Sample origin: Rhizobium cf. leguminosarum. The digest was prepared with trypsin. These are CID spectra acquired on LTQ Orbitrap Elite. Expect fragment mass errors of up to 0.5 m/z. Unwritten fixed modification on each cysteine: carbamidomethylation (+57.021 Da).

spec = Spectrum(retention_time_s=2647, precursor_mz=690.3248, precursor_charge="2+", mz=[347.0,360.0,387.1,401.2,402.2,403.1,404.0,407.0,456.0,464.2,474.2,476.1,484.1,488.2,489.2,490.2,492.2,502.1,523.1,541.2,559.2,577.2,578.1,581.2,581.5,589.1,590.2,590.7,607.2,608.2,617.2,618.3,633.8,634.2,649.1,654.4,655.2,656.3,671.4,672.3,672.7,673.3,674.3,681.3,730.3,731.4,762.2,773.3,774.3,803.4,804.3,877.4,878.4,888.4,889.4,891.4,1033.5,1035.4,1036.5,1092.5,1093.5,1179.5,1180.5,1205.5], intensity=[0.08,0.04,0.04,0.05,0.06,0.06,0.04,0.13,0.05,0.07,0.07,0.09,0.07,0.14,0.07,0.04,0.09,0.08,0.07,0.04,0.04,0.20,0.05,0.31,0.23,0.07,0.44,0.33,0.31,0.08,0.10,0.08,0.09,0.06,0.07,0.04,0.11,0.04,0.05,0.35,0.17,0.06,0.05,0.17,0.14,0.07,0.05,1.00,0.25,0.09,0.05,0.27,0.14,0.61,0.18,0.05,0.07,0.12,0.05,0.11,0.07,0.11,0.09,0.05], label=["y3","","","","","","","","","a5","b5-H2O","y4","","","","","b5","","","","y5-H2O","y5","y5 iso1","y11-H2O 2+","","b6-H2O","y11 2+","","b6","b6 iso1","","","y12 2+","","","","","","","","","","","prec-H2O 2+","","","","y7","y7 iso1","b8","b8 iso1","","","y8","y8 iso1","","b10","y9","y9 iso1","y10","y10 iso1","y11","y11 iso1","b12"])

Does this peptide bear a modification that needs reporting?
No, nothing to report.

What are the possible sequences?
LSSGFDPVTEGDR
Confidence: 99%